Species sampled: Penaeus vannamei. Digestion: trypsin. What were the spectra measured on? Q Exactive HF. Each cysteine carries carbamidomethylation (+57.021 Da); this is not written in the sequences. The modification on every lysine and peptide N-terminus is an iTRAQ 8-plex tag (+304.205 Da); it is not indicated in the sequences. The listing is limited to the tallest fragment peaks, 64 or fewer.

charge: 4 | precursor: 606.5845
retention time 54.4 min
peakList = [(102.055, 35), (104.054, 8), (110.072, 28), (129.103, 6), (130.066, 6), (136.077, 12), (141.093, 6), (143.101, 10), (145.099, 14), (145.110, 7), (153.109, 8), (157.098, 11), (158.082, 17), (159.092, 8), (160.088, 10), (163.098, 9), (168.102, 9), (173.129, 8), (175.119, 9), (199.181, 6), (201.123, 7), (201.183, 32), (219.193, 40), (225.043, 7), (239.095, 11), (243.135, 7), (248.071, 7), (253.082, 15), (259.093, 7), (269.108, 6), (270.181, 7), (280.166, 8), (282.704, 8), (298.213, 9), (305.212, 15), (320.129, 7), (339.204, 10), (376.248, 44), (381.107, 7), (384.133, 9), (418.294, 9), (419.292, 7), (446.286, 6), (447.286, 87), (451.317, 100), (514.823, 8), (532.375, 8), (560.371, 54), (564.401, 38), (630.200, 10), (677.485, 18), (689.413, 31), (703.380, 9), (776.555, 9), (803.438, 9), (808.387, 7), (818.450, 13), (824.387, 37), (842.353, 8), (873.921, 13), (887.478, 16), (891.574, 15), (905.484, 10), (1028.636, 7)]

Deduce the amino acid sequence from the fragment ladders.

The 4+ precursor ion, m/z 606.5845, has neutral mass 2422.309 Da.

y series read C-terminus first; origin at water plus a proton (19.018):
y1 451.317: +432.299 = K(+304.21)
y2 564.401: +113.084 = L/I
y3 677.485: +113.084 = L/I
y4 776.555: +99.070 = V
y5 891.574: +115.019 = D
y6 1028.636: +137.062 = H
Gap from the last y ion to MH+: 1394.68 = a stretch of undetermined residues

b ladder, read from the N-terminal end, beginning with a proton (1.007):
b1 376.248: +375.241 = A with the terminal +304.21
b2 447.286: +71.038 = A
b3 560.371: +113.085 = L/I
b4 689.413: +129.042 = E
b5 818.450: +129.037 = E
b6 905.484: +87.034 = S

Given the precursor mass, the b ion at 905.484 and the y ion at 1028.636 break bonds that are 490.20 apart: a stretch of undetermined residues

Together the steps give AALEES[gap 490.20]HDVLLK, with each open stretch written as its mass. Any L could be I.

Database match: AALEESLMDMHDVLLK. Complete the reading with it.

490.20 = LMDM (calculated 490.192)
The whole peptide comes to 2422.306 Da, against 2422.309 measured.

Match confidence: secure
Fragment assignments:
| m/z | ion |
|---|---|
| 102.055 | imm E |
| 104.054 | imm M |
| 110.072 | imm H |
| 173.129 | SL-CO internal |
| 201.123 | SL internal |
| 243.135 | LE internal |
| 259.093 | EE internal |
| 269.108 | MH internal |
| 282.704 | y2++ |
| 305.212 | cleaved tag |
| 376.248 | b1 |
| 384.133 | DMH internal |
| 419.292 | a2 |
| 446.286 | y5++ |
| 447.286 | b2 |
| 451.317 | y1 |
| 514.823 | y6++ |
| 532.375 | a3 |
| 560.371 | b3 |
| 564.401 | y2 |
| 677.485 | y3 |
| 689.413 | b4 |
| 703.380 | y9++ |
| 776.555 | y4 |
| 803.438 | y11++ |
| 818.450 | b5 |
| 824.387 | b12++ |
| 873.921 | b13++ |
| 887.478 | b6-H2O |
| 891.574 | y5 |
| 905.484 | b6 |
| 1028.636 | y6 |